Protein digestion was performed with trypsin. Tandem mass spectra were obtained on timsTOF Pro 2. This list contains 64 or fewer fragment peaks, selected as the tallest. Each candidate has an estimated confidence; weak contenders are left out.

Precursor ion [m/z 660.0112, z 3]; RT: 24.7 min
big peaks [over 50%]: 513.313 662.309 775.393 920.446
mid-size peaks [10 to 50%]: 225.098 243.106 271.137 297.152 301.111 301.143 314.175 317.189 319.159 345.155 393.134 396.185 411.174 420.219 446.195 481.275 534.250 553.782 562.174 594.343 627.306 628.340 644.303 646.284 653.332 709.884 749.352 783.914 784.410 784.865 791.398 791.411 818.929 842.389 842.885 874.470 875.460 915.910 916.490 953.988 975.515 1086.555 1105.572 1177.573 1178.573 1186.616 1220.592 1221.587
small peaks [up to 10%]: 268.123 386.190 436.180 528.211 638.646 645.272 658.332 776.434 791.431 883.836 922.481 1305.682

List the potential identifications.
AGNVAFLKDSTVLQNTDGK, 0.99

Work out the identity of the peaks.
225.098 b3-H2O, 243.106 b3, 271.137 GNV internal, 319.159 y3, 396.185 b5-NH3, 534.250 y5, 644.303 y6-H2O, 645.272 y6-NH3, 653.332 y12++, 662.309 y6, 709.884 y13++, 775.393 y7, 818.929 y15++, 874.470 y8, 916.490 b9, 953.988 y18++, 975.515 y9, 1086.555 b11-H2O, 1177.573 y11, 1178.573 y11 M+1, 1186.616 b12-NH3, 1305.682 y12
Apparently also in the isolation window: FFDANYDGKEYDPVAAR (3+), giving 513.313 y5, 628.340 y6, 791.398 y7, 920.446 y8, 1220.592 y11